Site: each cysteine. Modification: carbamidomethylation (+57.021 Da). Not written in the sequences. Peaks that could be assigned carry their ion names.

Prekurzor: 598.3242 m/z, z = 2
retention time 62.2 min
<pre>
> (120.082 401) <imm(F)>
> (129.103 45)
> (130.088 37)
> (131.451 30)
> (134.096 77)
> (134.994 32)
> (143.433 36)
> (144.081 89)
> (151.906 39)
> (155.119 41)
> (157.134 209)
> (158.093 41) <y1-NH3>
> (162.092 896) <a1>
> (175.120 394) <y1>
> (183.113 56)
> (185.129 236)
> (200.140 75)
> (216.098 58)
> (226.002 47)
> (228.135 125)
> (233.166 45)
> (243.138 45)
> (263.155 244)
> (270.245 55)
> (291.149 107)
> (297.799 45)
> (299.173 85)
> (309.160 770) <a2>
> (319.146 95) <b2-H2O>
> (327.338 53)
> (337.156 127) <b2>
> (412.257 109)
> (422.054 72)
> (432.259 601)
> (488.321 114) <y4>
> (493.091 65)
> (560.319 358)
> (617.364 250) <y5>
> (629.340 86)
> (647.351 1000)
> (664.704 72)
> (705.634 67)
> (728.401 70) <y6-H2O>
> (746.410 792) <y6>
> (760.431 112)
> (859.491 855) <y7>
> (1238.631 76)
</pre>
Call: (+42.01)-FFLEETLVR 99%
Calculated mass: 1194.6285 Da
Share of listed intensity explained: 51%
Backbone bonds with an ion: 5 of 8
Protein's organism: Homo sapiens

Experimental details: The specimen is from Homo sapiens. The digest was prepared with trypsin. Fragmented by HCD.